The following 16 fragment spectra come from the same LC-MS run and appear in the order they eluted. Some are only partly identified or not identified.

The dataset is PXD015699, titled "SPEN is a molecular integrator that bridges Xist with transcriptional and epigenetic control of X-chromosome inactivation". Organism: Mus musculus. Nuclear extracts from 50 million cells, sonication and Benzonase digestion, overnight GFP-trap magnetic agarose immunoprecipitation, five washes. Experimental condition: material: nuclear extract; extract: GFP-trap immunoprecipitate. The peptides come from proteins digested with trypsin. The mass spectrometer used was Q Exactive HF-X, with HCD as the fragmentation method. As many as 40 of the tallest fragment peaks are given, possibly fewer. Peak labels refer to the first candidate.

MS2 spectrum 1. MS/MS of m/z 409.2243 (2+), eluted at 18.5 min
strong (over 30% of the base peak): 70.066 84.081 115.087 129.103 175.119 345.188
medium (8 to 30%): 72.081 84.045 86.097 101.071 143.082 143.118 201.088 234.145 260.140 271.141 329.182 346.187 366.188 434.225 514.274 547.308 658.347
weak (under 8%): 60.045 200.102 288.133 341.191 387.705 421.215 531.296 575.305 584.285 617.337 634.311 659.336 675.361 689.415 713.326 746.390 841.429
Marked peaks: {"234.145": "y2 +SK", "434.225": "y4 +AE", "547.308": "y5 +L", "675.361": "y6 +Q", "143.082": "b2 +AA", "271.141": "b3 +Q", "129.103": "y1-H2O", "658.347": "y6-NH3", "329.182": "y6-H2O++", "115.087": "a2", "60.045": "imm. S", "84.045": "imm. E-H2O", "84.081": "imm. K-NH3", "86.097": "imm. L/I", "101.071": "imm. Q"}
Assignment: AAQLAESK
How sure: confident
Lower-ranked matches: none
Error: -0.1 ppm
Bond coverage: 4 of 7
Protein match: Wings apart-like protein homolog (Wapl, Q65Z40)

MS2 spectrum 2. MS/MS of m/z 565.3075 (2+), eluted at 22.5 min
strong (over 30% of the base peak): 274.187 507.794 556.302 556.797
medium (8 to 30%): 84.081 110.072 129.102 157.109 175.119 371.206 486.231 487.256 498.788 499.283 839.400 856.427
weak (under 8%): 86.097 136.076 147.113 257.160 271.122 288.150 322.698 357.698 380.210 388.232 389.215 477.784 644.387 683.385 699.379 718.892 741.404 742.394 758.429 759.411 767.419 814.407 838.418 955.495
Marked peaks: {"175.119": "y1 +R", "274.187": "y2 +V", "389.215": "y3 +D", "644.387": "y5 +VR", "322.698": "y5++", "759.411": "y6 +D", "380.210": "y6++", "507.794": "y8++ +VR", "371.206": "b3 +DVR", "486.231": "b4 +D", "741.404": "b6 +VR", "856.427": "b7 +D", "955.495": "b8 +V", "157.109": "y1-H2O", "257.160": "y2-NH3", "498.788": "y8-H2O++", "499.283": "y8-NH3++", "838.418": "b7-H2O", "839.400": "b7-NH3", "556.302": "prec-H2O++", "556.797": "prec-NH3++"}
Assignment: DVRDVRDVR
How sure: confident
Lower-ranked matches: none
Error: +0.4 ppm
Bond coverage: 6 of 8
Protein match: Zinc finger CCCH domain-containing protein 13 (Zc3h13, E9Q784)

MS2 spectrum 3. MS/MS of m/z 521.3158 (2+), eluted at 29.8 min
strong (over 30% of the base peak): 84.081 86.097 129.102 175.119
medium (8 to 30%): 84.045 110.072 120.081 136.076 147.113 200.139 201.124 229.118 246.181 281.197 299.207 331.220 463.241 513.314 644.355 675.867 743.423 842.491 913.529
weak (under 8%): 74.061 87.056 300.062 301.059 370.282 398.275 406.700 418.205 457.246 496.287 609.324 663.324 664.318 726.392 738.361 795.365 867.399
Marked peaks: {"175.119": "y1 +R", "513.314": "y4 +PLQ", "644.355": "y5 +M", "743.423": "y6 +V", "842.491": "y7 +V", "913.529": "y8 +A", "200.139": "b2 +KA", "299.207": "b3 +V", "398.275": "b4 +V", "496.287": "y4-NH3", "726.392": "y6-NH3", "281.197": "b3-H2O", "370.282": "a4", "84.045": "imm. Q-NH3", "84.081": "imm. K-NH3", "86.097": "imm. L/I"}
Assignment: KAVVMPLQR
How sure: confident
Lower-ranked matches: none
Error: +0.6 ppm
Bond coverage: 6 of 8
Protein match: Kinesin-like protein KIF22 (Kif22, Q3V300)

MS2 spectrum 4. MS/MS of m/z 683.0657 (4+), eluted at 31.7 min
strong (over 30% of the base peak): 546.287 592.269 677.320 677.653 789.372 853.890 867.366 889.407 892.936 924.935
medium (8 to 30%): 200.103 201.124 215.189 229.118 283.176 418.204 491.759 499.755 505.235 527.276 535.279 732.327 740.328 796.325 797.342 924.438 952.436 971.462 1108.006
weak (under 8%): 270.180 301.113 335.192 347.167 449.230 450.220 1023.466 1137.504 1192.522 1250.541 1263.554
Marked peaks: {"335.192": "y3 +STK", "449.230": "y4 +N", "546.287": "y5 +P", "789.372": "y7 +NE", "952.436": "y8 +Y", "1023.466": "y9 +A", "1108.006": "y19++", "229.118": "b2 +LD", "740.328": "b13++", "853.890": "b15++ +IN", "889.407": "b16++ +A", "732.327": "b7-NH3", "201.124": "a2", "301.113": "int(DGQ)"}
Assignment: LDGQTPHDERQDSINAYNEPNSTK
How sure: probable
Lower-ranked matches: none
Error: +0.4 ppm
Bond coverage: 9 of 23
Protein match: SWI/SNF-related matrix-associated actin-dependent regulator of chromatin subfamily A member 5 (Smarca5, Q91ZW3)

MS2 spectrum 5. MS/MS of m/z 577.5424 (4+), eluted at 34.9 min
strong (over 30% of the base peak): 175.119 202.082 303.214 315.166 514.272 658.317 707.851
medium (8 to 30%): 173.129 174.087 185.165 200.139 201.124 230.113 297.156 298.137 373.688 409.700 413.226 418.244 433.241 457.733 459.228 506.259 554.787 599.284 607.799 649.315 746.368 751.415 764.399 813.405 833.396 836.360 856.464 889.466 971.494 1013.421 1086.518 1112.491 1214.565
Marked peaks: {"433.241": "y5", "649.315": "y7 +SE", "746.368": "y8 +P", "373.688": "y8++", "833.396": "y9 +S", "230.113": "b5++", "607.799": "b13++", "599.284": "b13-NH3++"}
Assignment: SGKDASKPTPGTSLFSPSEGAASK
How sure: probable
Lower-ranked matches: none
Error: +0.6 ppm
Bond coverage: 6 of 23
Further peaks fit a co-eluting peptide: NSLVTQDDYFKDKR/3 at m/z 576.96, with y1 175.119, b2 202.082, y2 303.214, b3 315.166, y3 418.244, y6 856.464, y7 971.494, y8 1086.518

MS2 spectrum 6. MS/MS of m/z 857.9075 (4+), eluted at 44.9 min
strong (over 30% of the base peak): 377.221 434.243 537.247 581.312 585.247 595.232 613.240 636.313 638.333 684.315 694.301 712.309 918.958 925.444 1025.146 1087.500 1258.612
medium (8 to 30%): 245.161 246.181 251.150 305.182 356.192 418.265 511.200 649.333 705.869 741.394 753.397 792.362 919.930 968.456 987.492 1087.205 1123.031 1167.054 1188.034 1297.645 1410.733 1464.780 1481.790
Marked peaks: {"753.397": "y6", "918.958": "y16++", "987.492": "y17++ +H", "1123.031": "y20++ +AEA", "1258.612": "y23++ +PSS", "1025.146": "y28+++", "356.192": "b4"}
Assignment: AVGQGNEEQPSSAEAHPERDGSLETVAHELQR
How sure: possible
Lower-ranked matches: none

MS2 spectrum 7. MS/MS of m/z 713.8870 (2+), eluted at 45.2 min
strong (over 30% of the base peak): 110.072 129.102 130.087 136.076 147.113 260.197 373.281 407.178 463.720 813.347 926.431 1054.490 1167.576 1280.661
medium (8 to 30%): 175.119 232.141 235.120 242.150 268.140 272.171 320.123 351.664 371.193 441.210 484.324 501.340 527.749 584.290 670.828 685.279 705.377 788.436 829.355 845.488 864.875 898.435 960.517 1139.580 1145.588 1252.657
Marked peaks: {"147.113": "y1 +K", "260.197": "y2 +L", "373.281": "y3 +L", "501.340": "y4 +Q", "268.140": "b2 +(-17.03)-QR", "813.347": "b7", "407.178": "b7++", "926.431": "b8 +I", "463.720": "b8++", "1054.490": "b9 +Q", "527.749": "b9++", "1167.576": "b10 +L", "584.290": "b10++", "1280.661": "b11 +L", "129.102": "y1-H2O", "130.087": "y1-NH3", "898.435": "a8", "1139.580": "a10", "1252.657": "a11", "705.377": "prec-NH3++", "242.150": "int(QI)"}
Assignment: (-17.03)-QRESSNQIQLLK
How sure: confident
Lower-ranked matches: none
Error: +1.3 ppm
Bond coverage: 6 of 11
Protein match: Kinesin-like protein KIF22 (Kif22, Q3V300)

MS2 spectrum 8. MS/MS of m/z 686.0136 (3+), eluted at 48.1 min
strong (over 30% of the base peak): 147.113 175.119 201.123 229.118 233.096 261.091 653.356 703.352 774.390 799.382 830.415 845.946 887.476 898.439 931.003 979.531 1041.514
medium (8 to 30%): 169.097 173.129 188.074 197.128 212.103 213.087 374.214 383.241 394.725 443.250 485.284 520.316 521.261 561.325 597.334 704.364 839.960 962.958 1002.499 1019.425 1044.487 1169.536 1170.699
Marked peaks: {"147.113": "y1 +K", "383.241": "y3 +HV", "703.352": "b6", "774.390": "b7 +A", "887.476": "b8 +L", "1002.499": "b9 +D"}
Assignment: DNRFAVALDSDQNNIHVK
How sure: probable
Lower-ranked matches: none
Error: +2.7 ppm
Bond coverage: 6 of 17
Protein match: Transcription elongation factor SPT5 (Supt5h, O55201)

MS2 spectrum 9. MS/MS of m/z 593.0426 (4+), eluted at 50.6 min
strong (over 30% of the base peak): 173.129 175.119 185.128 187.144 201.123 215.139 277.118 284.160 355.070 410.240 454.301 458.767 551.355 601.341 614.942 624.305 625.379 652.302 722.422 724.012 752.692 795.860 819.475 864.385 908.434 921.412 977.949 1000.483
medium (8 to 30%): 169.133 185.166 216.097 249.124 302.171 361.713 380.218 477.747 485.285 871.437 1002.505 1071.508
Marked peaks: {"175.119": "y1 +R", "380.218": "y5++", "624.305": "y9++", "795.860": "y12++ +NND", "864.385": "y13++ +H", "921.412": "y14++ +N", "977.949": "y15++ +L", "652.302": "y15+++", "752.692": "y18+++ +STL", "201.123": "b2 +LS", "302.171": "b3 +T", "871.437": "y6-NH3", "1000.483": "y7-NH3", "284.160": "b3-H2O", "173.129": "a2", "187.144": "int(TL-CO)", "215.139": "int(TL)"}
Assignment: LSTLLNHNNDTEEEERLWR
How sure: confident
Lower-ranked matches: none
Error: +0.2 ppm
Bond coverage: 10 of 18
Protein match: Nipped-B-like protein (Nipbl, Q6KCD5)

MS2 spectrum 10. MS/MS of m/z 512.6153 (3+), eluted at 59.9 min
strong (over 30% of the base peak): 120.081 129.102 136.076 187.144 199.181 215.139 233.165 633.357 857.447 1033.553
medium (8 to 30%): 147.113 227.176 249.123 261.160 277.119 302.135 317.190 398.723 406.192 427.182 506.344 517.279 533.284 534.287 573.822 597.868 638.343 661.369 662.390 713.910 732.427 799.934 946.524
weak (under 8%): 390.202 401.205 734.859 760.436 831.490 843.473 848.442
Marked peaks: {"147.113": "y1 +K", "406.192": "y4 +DSG", "534.287": "y5 +K", "633.357": "y6 +V", "732.427": "y7 +V", "831.490": "y8 +V", "946.524": "y9 +D", "1033.553": "y10 +S", "517.279": "y10++", "573.822": "y11++ +I", "638.343": "y12++ +E", "261.160": "b2 +LF", "390.202": "b3 +E", "129.102": "y1-H2O", "233.165": "a2", "249.123": "int(FE-CO)", "277.119": "int(FE)", "302.135": "int(SDV)", "401.205": "int(SDVV)", "120.081": "imm. F"}
Assignment: LFEISDVVVKDSGK
How sure: confident
Lower-ranked matches: none
Error: -0.1 ppm
Bond coverage: 10 of 13
Protein match: Phenylalanine--tRNA ligase beta subunit (Farsb, Q9WUA2)

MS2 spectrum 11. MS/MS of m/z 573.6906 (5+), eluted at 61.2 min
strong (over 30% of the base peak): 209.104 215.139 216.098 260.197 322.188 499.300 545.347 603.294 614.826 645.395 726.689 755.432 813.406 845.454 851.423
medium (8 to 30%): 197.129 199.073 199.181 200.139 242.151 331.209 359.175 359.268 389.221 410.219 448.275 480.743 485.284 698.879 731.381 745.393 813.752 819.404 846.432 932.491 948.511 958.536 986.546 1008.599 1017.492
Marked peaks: {"260.197": "y2 +LK", "359.268": "y3 +V", "545.347": "y4 +W", "845.454": "y7 +NDA", "958.536": "y8 +L", "216.098": "b2 +SQ", "199.073": "b2-NH3", "322.188": "int(HAL)"}
Assignment: SQSDGDEKKPGPVMEHALLNDAWVLK
How sure: possible
Lower-ranked matches: none

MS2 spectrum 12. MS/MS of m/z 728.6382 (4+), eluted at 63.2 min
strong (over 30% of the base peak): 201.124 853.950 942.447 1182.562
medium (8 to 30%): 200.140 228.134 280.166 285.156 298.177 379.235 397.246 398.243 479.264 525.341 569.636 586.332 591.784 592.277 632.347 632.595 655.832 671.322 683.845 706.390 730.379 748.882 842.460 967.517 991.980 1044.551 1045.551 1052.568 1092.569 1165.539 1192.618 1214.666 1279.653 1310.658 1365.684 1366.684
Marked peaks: {"671.322": "y6", "1182.562": "y11", "591.784": "y11++", "1310.658": "y12 +K", "655.832": "y12++", "748.882": "y14++ +SV", "853.950": "y16++ +PL", "569.636": "y16+++", "967.517": "y18++ +NL", "1052.568": "y20++ +GI", "1214.666": "y23++ +PNL", "842.460": "y24+++ +P", "201.124": "b2 +SI", "1092.569": "b11", "1165.539": "y11-NH3", "200.140": "int(NL-CO)", "228.134": "int(NL)", "280.166": "int(PLS-H2O)", "285.156": "int(NLG)", "298.177": "int(PLS)", "397.246": "int(PLSV)", "398.243": "int(NLGI)", "479.264": "int(PPNLG)", "525.341": "int(PLSVK)"}
Assignment: SIEGPPNLGINLPLSVKPATQNSANHSR
How sure: probable
Lower-ranked matches: none
Error: -2.6 ppm
Bond coverage: 11 of 27
Protein match: Zinc finger protein 532 (Zfp532, S4R2I9)

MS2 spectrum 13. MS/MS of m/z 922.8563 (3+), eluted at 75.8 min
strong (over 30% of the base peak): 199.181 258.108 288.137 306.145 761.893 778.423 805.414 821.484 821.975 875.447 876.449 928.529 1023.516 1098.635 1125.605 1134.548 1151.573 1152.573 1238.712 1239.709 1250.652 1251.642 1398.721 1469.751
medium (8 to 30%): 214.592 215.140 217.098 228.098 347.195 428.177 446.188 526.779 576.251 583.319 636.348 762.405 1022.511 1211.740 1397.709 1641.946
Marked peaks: {"928.529": "y8", "1098.635": "y10 +GI", "1641.946": "y15", "821.484": "y15++", "306.145": "b3 +FSA", "1125.605": "b11", "778.423": "b15++", "217.098": "b2-H2O", "288.137": "b3-H2O"}
Assignment: FSALASQLVHAPPVHLGIPSLHSFIK
How sure: possible
Lower-ranked matches: none
Further peaks fit a co-eluting peptide: STGEAFVQFASQEIAEK/2 at m/z 921.45, with y3 347.195, b5 446.188, y8 875.447, y9 1022.511

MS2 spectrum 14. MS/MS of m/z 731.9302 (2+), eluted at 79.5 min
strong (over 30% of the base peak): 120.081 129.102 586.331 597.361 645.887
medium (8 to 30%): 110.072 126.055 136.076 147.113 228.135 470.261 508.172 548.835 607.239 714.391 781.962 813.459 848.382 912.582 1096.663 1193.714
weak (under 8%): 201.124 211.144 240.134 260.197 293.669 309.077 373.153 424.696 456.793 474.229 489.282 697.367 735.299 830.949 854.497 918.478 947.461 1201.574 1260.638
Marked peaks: {"147.113": "y1 +K", "260.197": "y2 +L", "912.582": "y8", "456.793": "y8++", "1096.663": "y10 +PS", "548.835": "y10++", "1193.714": "y11 +P", "597.361": "y11++", "645.887": "y12++ +P", "129.102": "y1-H2O", "201.124": "int(LS)", "211.144": "int(PL)"}
Assignment: ATPPPSPLLSELLK
How sure: probable
Lower-ranked matches: none
Error: +1.1 ppm
Bond coverage: 6 of 13
Protein match: Bromodomain-containing protein 8 (Brd8, Q8R3B7)

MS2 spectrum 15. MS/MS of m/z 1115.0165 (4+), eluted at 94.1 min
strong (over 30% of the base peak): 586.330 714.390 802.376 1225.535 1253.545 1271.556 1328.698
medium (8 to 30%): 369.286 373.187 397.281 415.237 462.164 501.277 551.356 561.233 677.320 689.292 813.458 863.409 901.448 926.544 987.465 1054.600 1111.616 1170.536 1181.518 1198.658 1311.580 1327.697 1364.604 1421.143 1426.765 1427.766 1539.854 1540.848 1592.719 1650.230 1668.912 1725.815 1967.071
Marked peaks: {"1225.535": "y10", "677.320": "y11++ +K", "1725.815": "y14 +PFQ", "863.409": "y14++", "987.465": "y16++ +TF", "1170.536": "y19++ +NHD", "1271.556": "y21++ +CV", "1364.604": "y22++ +W", "1421.143": "y23++ +L", "397.281": "b4", "369.286": "a4", "373.187": "int(PFQ)"}
Assignment: GILLMTASENEDNDILWCVNHDTFPFQKPMMETQMTTR
How sure: possible
Lower-ranked matches: none

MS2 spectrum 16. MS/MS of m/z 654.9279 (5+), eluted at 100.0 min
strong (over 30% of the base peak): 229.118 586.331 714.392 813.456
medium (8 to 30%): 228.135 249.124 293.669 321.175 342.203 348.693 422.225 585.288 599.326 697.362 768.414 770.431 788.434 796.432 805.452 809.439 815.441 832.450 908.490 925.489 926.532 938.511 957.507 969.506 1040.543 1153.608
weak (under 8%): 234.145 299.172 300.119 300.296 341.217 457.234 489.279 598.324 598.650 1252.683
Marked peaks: {"229.118": "b2 +DL", "342.203": "b3 +L", "457.234": "b4 +D"}
Assignment: DLLDLLVEAKQEVPSWLENM(+15.99)AFEHHYK
How sure: possible
Lower-ranked matches: none